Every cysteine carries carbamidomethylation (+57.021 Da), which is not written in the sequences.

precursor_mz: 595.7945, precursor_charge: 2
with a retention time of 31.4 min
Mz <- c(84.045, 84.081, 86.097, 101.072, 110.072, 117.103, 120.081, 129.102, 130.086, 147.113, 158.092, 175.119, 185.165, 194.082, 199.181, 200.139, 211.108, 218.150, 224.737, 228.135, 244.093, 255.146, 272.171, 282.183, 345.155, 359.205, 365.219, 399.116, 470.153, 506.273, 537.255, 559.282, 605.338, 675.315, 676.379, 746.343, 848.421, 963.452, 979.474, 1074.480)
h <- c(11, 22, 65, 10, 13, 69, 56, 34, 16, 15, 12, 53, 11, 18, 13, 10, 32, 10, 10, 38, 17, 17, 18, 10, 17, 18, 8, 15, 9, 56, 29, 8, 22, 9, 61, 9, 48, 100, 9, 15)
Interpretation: VQDGDAVFSPR
Confidence in the match: almost certain
Molecular formula: C51H79N15O18 | Error: +1.4 ppm | Bonds covered: 8 of 10 | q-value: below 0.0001 | From protein: Response regulator transcription factor (OGH68_22270, A0ABY6IDJ7) | Organism: Streptomyces peucetius | Order not fixed by the main ion series: V1-Q2, G4-D5
Marked peaks: 84.045 = Imm-Q-NH3; 101.072 = Imm-Q; 120.081 = Imm-F; 158.092 = y1-NH3; 175.119 = y1; 200.139 = a2; 211.108 = b2-NH3; 228.135 = b2; 244.093 = int QD; 255.146 = y2-NH3; 272.171 = y2; 359.205 = y3; 506.273 = y4; 537.255 = y10-H2O²⁺; 605.338 = y5; 676.379 = y6; 848.421 = y8; 963.452 = y9; 1074.480 = y10-NH3

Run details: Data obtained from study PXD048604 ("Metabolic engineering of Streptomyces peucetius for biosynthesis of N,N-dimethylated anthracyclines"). In terms of species, the sample is from Streptomyces peucetius subsp. caesius. Proteins were cut into peptides with trypsin. Fragmentation by HCD; spectra measured on Q Exactive HF.